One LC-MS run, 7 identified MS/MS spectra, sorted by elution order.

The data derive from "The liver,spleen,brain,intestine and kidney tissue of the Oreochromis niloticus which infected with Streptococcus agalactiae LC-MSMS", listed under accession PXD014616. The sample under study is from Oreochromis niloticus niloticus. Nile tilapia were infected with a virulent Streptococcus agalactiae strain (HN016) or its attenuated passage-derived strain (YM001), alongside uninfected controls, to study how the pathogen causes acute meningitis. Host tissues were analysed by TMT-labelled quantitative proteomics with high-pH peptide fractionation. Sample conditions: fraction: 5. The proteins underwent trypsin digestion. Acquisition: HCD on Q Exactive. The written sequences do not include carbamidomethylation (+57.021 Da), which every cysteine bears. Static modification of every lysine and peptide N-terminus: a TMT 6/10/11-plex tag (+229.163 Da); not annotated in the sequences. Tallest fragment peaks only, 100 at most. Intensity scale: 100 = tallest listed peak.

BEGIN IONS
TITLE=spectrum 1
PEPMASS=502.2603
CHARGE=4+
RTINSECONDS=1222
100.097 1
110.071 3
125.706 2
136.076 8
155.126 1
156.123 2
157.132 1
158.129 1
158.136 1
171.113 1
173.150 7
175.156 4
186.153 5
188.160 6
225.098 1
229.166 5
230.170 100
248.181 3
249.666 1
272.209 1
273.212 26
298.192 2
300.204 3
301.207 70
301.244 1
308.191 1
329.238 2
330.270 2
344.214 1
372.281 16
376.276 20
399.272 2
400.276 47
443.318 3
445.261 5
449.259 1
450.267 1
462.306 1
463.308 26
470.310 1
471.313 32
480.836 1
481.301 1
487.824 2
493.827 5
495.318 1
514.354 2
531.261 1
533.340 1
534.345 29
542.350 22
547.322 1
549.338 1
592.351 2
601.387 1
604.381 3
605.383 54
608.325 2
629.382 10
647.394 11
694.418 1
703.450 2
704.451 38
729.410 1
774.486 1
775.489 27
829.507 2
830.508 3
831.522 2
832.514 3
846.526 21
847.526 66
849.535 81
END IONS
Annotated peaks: 376.28 (y1), 592.35 (y3), 729.41 (y4), 344.21 (b1), 445.26 (b2), 608.33 (b3), 110.07 (imm H), 136.08 (imm Y), 230.17 (whole tag)
Proposed peptide: NTYANLSHM[+15.9949]HSEK
Reliability: 0.90

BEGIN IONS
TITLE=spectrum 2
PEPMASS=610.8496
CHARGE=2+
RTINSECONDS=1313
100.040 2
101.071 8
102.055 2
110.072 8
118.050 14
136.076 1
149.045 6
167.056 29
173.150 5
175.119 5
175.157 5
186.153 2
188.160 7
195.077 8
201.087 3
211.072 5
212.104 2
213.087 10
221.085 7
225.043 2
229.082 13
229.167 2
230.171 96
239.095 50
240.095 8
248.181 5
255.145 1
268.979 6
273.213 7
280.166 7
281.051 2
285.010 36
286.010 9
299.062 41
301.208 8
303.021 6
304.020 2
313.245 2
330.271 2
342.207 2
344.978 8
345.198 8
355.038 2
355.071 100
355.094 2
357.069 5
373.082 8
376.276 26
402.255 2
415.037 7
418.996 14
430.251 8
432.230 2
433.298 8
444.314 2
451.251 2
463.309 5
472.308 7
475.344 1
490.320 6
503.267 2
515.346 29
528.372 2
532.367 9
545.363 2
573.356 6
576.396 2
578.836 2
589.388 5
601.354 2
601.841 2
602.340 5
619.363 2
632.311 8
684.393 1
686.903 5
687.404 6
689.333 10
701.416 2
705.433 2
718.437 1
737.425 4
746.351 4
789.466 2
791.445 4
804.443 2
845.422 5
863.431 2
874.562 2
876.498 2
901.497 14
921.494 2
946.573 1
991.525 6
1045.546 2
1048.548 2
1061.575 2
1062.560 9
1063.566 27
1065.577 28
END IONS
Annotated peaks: 376.28 (y1), 475.34 (y2), 589.39 (y3), 718.44 (y4), 789.47 (y5), 876.50 (y6), 345.20 (b1), 432.23 (b2), 503.27 (b3), 632.31 (b4), 746.35 (b5), 845.42 (b6), 601.84 (precursor-H2O++), 602.34 (precursor-NH3++), 102.06 (imm E), 230.17 (whole tag)
Proposed peptide: DSAENVK
Reliability: 0.90

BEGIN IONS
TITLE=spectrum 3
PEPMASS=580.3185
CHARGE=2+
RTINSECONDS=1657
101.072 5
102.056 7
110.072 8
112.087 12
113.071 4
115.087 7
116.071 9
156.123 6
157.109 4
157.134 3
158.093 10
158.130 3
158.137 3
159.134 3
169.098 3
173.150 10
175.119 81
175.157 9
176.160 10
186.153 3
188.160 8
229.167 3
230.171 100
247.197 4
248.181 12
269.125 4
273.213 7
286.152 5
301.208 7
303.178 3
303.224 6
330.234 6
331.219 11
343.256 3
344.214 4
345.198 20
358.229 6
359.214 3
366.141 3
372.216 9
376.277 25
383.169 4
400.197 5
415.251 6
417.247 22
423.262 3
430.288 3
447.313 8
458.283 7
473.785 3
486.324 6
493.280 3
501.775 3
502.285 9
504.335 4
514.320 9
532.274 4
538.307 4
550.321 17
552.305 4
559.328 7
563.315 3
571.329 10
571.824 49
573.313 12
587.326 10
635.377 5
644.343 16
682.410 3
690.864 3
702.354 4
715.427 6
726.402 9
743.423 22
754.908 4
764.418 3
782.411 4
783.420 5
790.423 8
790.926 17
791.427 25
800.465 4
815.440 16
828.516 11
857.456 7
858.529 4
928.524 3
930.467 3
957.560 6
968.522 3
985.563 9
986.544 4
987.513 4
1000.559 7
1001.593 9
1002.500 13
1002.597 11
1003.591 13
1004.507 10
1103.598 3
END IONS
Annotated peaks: 175.12 (y1), 303.18 (y2), 573.31 (y5), 702.35 (y6), 815.44 (y7), 345.20 (b1), 458.28 (b2), 587.33 (b3), 644.34 (b4), 743.42 (b5), 857.46 (b6), 157.11 (y1-H2O), 158.09 (y1-NH3), 286.15 (y2-NH3), 400.20 (y3-NH3), 430.29 (a2), 559.33 (a3), 101.07 (imm Q), 102.06 (imm E), 112.09 (imm R-NH3), 230.17 (whole tag)
Proposed peptide: DLEGVNQR
Reliability: 0.99

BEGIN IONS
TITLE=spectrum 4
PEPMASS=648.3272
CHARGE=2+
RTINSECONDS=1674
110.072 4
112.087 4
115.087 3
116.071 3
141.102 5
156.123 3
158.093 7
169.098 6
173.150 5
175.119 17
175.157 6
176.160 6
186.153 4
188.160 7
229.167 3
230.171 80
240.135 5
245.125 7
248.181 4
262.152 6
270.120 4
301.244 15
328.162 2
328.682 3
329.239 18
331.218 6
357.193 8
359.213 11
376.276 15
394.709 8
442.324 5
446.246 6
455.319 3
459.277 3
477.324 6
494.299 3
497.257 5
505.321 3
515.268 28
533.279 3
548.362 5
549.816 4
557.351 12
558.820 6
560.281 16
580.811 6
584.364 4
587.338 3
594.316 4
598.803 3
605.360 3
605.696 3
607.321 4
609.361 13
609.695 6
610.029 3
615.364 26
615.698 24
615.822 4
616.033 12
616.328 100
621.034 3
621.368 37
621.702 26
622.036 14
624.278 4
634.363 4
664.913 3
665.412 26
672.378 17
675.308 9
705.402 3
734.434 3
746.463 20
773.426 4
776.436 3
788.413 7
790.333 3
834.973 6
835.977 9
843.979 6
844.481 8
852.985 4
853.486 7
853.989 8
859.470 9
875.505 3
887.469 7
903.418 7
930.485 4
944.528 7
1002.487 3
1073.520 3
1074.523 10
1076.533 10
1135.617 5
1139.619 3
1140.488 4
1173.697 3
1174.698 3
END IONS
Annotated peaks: 175.12 (y1), 262.15 (y2), 624.28 (y5), 329.24 (b1), 442.32 (b2), 557.35 (b3), 672.38 (b4), 773.43 (b5), 887.47 (b6), 158.09 (y1-NH3), 245.13 (y2-NH3), 560.28 (y5-CH4SO), 675.31 (y6-CH4SO), 790.33 (y7-CH4SO), 903.42 (y8-CH4SO), 301.24 (a1), 859.47 (a6), 616.33 (precursor-CH4SO++), 112.09 (imm R-NH3), 230.17 (whole tag)
Proposed peptide: VLDDTNM[+15.9949]SR
Reliability: 0.90

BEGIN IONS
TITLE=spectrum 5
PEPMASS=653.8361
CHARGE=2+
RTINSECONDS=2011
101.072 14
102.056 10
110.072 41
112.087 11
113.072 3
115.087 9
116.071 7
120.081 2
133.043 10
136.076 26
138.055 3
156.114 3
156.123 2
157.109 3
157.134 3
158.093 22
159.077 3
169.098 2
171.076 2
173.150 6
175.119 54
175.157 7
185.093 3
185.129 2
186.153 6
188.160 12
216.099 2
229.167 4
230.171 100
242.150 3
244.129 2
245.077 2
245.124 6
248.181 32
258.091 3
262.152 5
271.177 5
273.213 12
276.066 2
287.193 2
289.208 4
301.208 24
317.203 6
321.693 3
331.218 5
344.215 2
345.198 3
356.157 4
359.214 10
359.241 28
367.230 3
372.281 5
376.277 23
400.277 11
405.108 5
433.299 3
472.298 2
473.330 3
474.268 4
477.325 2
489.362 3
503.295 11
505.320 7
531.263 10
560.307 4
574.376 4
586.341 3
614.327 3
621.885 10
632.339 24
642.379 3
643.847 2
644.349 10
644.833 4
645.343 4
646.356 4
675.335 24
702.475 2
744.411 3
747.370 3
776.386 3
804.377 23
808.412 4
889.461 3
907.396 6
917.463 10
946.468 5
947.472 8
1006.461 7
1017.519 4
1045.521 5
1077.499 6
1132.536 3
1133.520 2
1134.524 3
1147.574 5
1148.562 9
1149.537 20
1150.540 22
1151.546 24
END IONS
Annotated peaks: 175.12 (y1), 262.15 (y2), 503.30 (y4), 632.34 (y5), 747.37 (y6), 907.40 (y7), 1006.46 (y8), 301.21 (b1), 400.28 (b2), 560.31 (b3), 675.34 (b4), 804.38 (b5), 917.46 (b6), 1045.52 (b7), 157.11 (y1-H2O), 158.09 (y1-NH3), 245.12 (y2-NH3), 614.33 (y5-H2O), 273.21 (a1), 372.28 (a2), 776.39 (a5), 889.46 (a6), 644.83 (precursor-H2O++), 405.11 (int CDE), 101.07 (imm Q), 102.06 (imm E), 112.09 (imm R-NH3), 133.04 (imm C(cam)), 230.17 (whole tag)
Proposed peptide: AVCDELQSR
Reliability: 0.99

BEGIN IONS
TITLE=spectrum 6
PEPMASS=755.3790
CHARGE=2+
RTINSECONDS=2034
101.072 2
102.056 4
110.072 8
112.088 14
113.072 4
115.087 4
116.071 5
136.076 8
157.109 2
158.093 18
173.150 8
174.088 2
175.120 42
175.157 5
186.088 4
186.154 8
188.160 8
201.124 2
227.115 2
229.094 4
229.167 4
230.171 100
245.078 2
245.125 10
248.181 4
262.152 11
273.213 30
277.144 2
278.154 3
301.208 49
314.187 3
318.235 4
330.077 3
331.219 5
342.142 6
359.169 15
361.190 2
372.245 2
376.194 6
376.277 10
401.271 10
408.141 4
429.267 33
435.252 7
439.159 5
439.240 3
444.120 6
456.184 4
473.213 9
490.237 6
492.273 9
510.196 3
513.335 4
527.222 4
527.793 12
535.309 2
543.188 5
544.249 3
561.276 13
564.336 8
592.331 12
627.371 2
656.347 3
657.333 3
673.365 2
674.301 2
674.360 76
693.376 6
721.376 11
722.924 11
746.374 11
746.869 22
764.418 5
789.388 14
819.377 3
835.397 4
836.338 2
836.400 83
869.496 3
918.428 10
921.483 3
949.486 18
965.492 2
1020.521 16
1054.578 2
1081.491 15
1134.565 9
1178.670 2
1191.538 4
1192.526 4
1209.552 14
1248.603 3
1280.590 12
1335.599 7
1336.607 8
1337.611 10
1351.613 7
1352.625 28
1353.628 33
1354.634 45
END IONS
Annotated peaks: 175.12 (y1), 262.15 (y2), 376.19 (y3), 490.24 (y4), 561.28 (y5), 674.36 (y6), 789.39 (y7), 918.43 (y8), 1081.49 (y9), 1209.55 (y10), 301.21 (b1), 429.27 (b2), 592.33 (b3), 721.38 (b4), 836.40 (b5), 949.49 (b6), 1020.52 (b7), 1134.57 (b8), 1248.60 (b9), 157.11 (y1-H2O), 158.09 (y1-NH3), 245.13 (y2-NH3), 359.17 (y3-NH3), 473.21 (y4-NH3), 544.25 (y5-NH3), 656.35 (y6-H2O), 657.33 (y6-NH3), 1191.54 (y10-H2O), 1192.53 (y10-NH3), 819.38 (b5-NH3), 273.21 (a1), 401.27 (a2), 564.34 (a3), 693.38 (a4), 746.37 (precursor-H2O++), 746.87 (precursor-NH3++), 186.09 (int AN), 229.09 (int NN), 245.08 (int ED), 408.14 (int YED), 101.07 (imm Q), 102.06 (imm E), 112.09 (imm R-NH3), 136.08 (imm Y), 230.17 (whole tag)
Proposed peptide: AQYEDIANNSR
Reliability: 0.99

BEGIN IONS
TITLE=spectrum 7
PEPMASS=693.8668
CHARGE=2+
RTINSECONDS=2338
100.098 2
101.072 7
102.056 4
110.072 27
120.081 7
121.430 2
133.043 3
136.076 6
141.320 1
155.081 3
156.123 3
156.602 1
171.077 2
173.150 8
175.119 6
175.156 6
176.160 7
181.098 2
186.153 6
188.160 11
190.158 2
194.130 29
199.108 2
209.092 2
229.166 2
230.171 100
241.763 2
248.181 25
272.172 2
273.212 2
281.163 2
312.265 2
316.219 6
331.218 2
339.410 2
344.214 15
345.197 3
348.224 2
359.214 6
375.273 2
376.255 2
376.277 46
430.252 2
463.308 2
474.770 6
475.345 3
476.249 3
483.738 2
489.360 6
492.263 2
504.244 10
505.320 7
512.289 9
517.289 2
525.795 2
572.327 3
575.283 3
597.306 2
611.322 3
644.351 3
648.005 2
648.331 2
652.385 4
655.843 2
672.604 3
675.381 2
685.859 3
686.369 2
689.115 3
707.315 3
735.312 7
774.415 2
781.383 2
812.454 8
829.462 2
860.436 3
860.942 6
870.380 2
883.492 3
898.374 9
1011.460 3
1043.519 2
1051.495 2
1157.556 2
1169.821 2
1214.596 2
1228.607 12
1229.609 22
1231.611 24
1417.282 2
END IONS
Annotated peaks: 376.28 (y1), 489.36 (y2), 812.45 (y4), 883.49 (y5), 1043.52 (y6), 344.21 (b1), 504.24 (b2), 575.28 (b3), 735.31 (b4), 898.37 (b5), 1011.46 (b6), 316.22 (a1), 476.25 (a2), 707.32 (a4), 870.38 (a5), 133.04 (imm C(cam)), 136.08 (imm Y), 230.17 (whole tag)
Proposed peptide: NCACYLK
Reliability: 0.99